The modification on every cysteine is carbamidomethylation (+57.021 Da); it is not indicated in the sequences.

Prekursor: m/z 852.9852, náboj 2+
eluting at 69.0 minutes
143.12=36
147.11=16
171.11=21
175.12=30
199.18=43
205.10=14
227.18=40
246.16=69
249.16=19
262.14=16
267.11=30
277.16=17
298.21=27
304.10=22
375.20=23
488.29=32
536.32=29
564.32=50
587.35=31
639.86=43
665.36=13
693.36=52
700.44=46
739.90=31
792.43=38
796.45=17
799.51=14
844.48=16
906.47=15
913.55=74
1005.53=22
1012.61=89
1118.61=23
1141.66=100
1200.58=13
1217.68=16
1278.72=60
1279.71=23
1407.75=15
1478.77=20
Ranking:
#1 LLAEHEVNVLVLEAR (99%)
Modifications: none
Formula: C76H129N21O23
Intensity explained: 81%
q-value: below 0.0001
Order taken from the database: none
Peak assignments:
mz,ion
175.12,y1
199.18,a2
227.18,b2
246.16,y2
267.11,EH internal
298.21,b3
375.20,y3
536.32,a5
564.32,b5
587.35,y5
639.86,y11(2+)
665.36,a6
693.36,b6
700.44,y6
739.90,y13(2+)
792.43,b7
796.45,y14(2+)
799.51,y7
844.48,prec-NH3(2+)
906.47,b8
913.55,y8
1005.53,b9
1012.61,y9
1118.61,b10
1141.66,y10
1217.68,b11
1278.72,y11
1407.75,y12

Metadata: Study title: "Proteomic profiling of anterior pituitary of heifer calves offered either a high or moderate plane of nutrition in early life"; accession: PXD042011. Species: Bos taurus. The study asks how an enhanced plane of nutrition in early life affects the anterior pituitary proteome of heifer calves. Calves were fed a high or moderate plane of nutrition from 3 to 21 weeks of age. Anterior pituitary tissue was then harvested for label-free proteomics. The sample: material: anterior pituitary; time: 21 weeks of age. Protein digestion was performed with trypsin. Fragmentation was carried out by HCD, with Q Exactive HF as the instrument.